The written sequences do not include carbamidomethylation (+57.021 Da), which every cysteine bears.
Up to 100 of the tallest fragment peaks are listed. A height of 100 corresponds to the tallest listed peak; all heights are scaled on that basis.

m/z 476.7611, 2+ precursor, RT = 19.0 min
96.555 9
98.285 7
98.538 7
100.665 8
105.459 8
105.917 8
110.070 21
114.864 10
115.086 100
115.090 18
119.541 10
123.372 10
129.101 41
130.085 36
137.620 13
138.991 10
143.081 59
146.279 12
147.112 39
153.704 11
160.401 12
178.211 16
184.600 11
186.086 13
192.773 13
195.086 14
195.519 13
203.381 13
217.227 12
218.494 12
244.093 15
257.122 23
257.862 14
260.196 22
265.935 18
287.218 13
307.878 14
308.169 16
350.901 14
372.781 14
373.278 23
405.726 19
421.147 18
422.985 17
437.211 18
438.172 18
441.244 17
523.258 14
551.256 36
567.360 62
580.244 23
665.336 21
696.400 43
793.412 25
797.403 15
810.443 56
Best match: AANEGHIIK
Certainty: very strong
Next best: -
Modifications: none
Mass error: -6.4 ppm
Cleavages seen: 7 of 8
Protein match: Candidate beta-D/alpha-L-glycosyltransferase Glycosyltransferase family 2 (Fjoh_2920, A5FFS1)
Protein positions: 202-210
Fragment matches: H immonium = 110.070; a2 = 115.086; y1-18 = 129.101; y1-17 = 130.085; b2 = 143.081; y1 = 147.112; int AN = 186.086; int GH = 195.086; int NE = 244.093; b3 = 257.122; y2 = 260.196; int GHI = 308.169; y3 = 373.278; y7^2 = 405.726; int EGHI = 437.211; int NEGH = 438.172; y8^2 = 441.244; y5 = 567.360; b6 = 580.244; y6 = 696.400; y7-17 = 793.412; y7 = 810.443

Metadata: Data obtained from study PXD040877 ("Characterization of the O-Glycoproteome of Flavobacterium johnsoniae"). The sample is from Flavobacterium johnsoniae UW101. The protease here was trypsin. The experiment used Orbitrap Fusion Lumos as its mass spectrometer.